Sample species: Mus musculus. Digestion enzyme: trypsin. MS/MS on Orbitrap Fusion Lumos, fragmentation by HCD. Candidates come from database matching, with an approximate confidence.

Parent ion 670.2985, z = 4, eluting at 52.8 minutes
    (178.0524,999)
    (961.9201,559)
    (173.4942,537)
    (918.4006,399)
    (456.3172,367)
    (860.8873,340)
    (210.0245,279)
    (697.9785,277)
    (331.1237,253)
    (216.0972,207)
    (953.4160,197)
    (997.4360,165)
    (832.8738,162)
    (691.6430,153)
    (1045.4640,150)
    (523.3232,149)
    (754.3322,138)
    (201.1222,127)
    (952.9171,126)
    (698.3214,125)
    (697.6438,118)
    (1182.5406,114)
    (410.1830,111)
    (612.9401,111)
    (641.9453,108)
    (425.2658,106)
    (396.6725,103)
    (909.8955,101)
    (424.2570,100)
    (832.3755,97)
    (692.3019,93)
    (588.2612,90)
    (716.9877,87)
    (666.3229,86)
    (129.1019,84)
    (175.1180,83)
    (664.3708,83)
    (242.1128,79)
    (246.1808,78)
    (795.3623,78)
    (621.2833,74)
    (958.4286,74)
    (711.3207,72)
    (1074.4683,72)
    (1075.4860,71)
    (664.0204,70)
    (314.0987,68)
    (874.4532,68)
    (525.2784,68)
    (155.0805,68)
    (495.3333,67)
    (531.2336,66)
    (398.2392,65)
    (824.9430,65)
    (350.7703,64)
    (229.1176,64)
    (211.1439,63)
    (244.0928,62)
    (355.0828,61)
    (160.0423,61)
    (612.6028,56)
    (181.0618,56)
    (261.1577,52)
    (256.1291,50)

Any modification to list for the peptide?
Yes. The peptide carries the following: deamidation on N10.

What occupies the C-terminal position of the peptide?
Arginine, symbol R.

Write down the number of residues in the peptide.
Residues: 25.

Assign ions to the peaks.
y1 +R at 175.1180 | y5 at 666.3229 | y6 +E at 795.3623 | y8 +SY at 1045.4640 | y9 +H at 1182.5406 | y12(2+) +SHT at 754.3322 | y14(2+) +GV at 832.3755 | y16(2+) +N(deam)G at 918.4006 | y16(3+) at 612.6028 | y17(2+) +S at 961.9201 | y18(2+) +A at 997.4360 | y19(3+) +P at 697.6438 | y20(2+) +G at 1074.4683 | b2 +SQ at 216.0972 | b3 +D at 331.1237 | b5 +LS at 531.2336 | b6 +G at 588.2612 | b10 at 958.4286 | b15(2+) at 698.3214 | b18(2+) +THS at 860.8873 | y16-NH3(2+) at 909.8955 | y17-H2O(2+) at 952.9171 | y17-NH3(2+) at 953.4160 | b3-NH3 at 314.0987 | internal-GP at 155.0805 | internal-LS at 201.1222 | internal-DL at 229.1176 | internal-SGP at 242.1128 | internal-QD at 244.0928 | internal-PAS at 256.1291 | y16(3+) isotope at 612.9401 | y19(3+) isotope at 697.9785 | y14(2+) isotope at 832.8738

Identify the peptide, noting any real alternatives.
* SQDLSGPASN(deam)GGVSHTHSYEAQYER 0.98

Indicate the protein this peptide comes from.
Ankyrin repeat domain-containing protein 13A (Ankrd13a, Q80UP5), residues 500 to 524.

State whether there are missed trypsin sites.
It has none.

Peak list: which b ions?
b2, b3, b5, b6, b10, b15 and b18.

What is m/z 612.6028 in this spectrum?
The m/z 612.6028 peak is y16(3+), meaning the last 16 residues (NGGVSHTHSYEAQYER), charge 3+.